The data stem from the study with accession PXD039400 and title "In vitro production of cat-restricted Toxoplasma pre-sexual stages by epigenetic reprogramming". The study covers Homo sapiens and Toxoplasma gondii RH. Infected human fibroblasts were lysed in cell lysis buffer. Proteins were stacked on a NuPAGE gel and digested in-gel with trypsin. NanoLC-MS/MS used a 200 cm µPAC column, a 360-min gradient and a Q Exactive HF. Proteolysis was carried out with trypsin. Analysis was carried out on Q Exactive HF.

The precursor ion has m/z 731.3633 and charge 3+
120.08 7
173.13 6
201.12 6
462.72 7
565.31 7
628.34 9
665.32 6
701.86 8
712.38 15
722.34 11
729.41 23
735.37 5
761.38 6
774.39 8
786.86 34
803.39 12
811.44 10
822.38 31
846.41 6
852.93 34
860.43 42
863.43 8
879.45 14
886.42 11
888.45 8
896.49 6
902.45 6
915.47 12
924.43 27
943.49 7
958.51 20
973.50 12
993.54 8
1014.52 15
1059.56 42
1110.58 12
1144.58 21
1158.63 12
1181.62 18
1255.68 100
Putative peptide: AAEGAENFFPVTFVELHGTR
How sure: 90%
Runners-up: none
Elemental formula: C100H146N26O30
Calculated mass: 2191.0698 Da
Precursor error: -0.8 ppm
Cleavages seen: 5 of 19
Peak assignments:
m/z 811.44: y7
m/z 958.51: y8
m/z 1059.56: y9
m/z 1158.63: y10
m/z 1255.68: y11
m/z 628.34: y11(2+)
m/z 120.08: imm(F)